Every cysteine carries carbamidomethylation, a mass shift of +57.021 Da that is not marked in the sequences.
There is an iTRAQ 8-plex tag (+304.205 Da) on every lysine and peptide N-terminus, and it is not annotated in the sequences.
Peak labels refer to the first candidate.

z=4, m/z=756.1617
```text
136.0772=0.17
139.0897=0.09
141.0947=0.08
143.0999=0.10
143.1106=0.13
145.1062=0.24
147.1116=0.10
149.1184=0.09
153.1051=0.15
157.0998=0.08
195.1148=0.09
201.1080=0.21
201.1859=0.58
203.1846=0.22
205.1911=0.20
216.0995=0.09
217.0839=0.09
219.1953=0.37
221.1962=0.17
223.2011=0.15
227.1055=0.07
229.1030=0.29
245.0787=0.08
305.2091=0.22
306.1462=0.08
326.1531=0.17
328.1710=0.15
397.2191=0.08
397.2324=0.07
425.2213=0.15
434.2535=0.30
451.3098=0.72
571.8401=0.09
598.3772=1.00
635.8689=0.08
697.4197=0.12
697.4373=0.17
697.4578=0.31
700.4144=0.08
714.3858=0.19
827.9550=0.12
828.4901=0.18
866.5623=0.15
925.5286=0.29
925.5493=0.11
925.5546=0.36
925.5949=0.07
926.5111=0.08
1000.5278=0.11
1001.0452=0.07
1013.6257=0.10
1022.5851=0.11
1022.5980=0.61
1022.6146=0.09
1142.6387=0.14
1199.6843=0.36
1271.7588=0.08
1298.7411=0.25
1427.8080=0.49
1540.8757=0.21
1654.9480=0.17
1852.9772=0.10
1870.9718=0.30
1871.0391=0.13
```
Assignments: {"451.3098": "y1", "598.3772": "y2", "697.4578": "y3", "828.4901": "y4", "925.5493": "y5", "1022.5980": "y6", "434.2535": "b1", "866.5623": "b2", "1013.6257": "b3", "571.8401": "b4^2+", "1199.6843": "b5", "1298.7411": "b6", "1427.8080": "b7", "1540.8757": "b8", "1654.9480": "b9", "827.9550": "b9^2+", "1870.9718": "b11", "1000.5278": "b12^2+", "1852.9772": "b11-H2O", "216.0995": "int(NT)", "326.1531": "int(PPM)", "425.2213": "int(PPMV)", "305.2091": "whole tag"}
Candidate peptides:
1) EKFEGVELNTDEPPMVFK | 99%
Modifications: only the fixed ones
Chemical formula: C116[13C]21H217N30[15N]3O40S
Matched intensity: 50%
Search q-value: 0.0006
Source protein: Ubiquitin carboxyl-terminal hydrolase (USP14, A0ABI7WMJ3)
Protein positions: 92-109
Species: Felis catus
Stretches of unproven order: T10-D11

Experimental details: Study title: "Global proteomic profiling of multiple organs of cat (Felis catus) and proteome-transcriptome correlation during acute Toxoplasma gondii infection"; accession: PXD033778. Sampled organism(s): Felis catus. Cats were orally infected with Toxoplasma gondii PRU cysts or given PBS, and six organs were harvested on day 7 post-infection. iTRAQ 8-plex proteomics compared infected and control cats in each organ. Sample conditions: time: 7 days post-infection. The proteins had been digested by trypsin. The instrument in this experiment was TripleTOF 5600.